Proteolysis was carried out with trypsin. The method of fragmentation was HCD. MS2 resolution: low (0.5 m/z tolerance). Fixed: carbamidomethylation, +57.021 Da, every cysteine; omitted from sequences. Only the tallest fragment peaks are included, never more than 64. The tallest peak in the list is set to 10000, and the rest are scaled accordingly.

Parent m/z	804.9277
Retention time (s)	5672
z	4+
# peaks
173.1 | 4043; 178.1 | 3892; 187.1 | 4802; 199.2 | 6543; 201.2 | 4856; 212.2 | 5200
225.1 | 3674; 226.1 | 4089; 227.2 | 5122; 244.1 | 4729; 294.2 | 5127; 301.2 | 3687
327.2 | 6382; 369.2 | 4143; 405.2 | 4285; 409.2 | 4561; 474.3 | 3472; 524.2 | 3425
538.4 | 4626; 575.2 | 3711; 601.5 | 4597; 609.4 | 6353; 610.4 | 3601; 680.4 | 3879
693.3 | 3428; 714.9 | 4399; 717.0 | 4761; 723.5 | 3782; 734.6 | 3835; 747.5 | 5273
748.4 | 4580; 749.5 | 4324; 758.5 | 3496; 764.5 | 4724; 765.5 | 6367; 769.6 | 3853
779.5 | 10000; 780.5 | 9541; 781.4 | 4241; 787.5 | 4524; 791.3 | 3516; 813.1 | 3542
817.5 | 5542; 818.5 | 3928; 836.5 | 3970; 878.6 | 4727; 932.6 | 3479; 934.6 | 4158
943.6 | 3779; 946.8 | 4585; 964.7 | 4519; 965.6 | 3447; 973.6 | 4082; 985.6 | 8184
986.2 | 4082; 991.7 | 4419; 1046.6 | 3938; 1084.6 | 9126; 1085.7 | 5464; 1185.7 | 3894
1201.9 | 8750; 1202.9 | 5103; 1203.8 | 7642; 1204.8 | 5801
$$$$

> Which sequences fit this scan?
1. LLSHSLLVTLACHLPNDFTPAVHASLDKF 0.99

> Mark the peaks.
y2	294.2
y3	409.2
y5	609.4
y6	680.4
y7	817.5
y10	1084.6
y11	1185.7
b2	227.2
b4++	226.1
b5	538.4
b7	764.5
b9	964.7
b13++	723.5
a2	199.2
b9 isotope	965.6
y10 isotope	1085.7

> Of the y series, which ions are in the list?
y2, y3, y5, y6, y7, y10 and y11.

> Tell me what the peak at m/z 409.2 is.
Peak at m/z 409.2, assigned y3: the last 3 residues (DKF), charge 1+.

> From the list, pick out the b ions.
b2, b4, b5, b7, b9 and b13.